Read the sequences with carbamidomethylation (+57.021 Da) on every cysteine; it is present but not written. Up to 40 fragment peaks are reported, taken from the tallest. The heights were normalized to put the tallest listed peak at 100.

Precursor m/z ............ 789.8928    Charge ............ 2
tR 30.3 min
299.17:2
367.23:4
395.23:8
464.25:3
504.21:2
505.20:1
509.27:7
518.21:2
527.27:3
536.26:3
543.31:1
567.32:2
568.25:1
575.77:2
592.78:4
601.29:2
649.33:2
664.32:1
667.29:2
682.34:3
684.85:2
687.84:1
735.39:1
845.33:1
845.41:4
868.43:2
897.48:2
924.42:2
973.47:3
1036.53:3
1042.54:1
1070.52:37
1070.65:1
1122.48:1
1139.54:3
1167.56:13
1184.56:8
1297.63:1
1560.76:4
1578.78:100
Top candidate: [-17.0265]-QVALNPQYDYEKK - 99%
Share of listed intensity explained: 76%; Bonds covered: 8 of 12; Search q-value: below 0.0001; Species: Flavobacterium johnsoniae
Peak identities: 1578.78 parent+, 1070.52 y8+, 1184.56 y9+, 395.23 b4+, 509.27 b5+, 367.23 a4+, 592.78 y9++, 845.41 y6+, 682.34 y5+, 973.47 y7+, 649.33 y10++, 684.85 y11++, 504.21 PQYD internal, 567.32 y4+, 664.32 y5-H2O+, 1297.63 y10+

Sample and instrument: The sample was obtained from Flavobacterium johnsoniae. Digestion: trypsin. The instrument in this experiment was timsTOF Pro.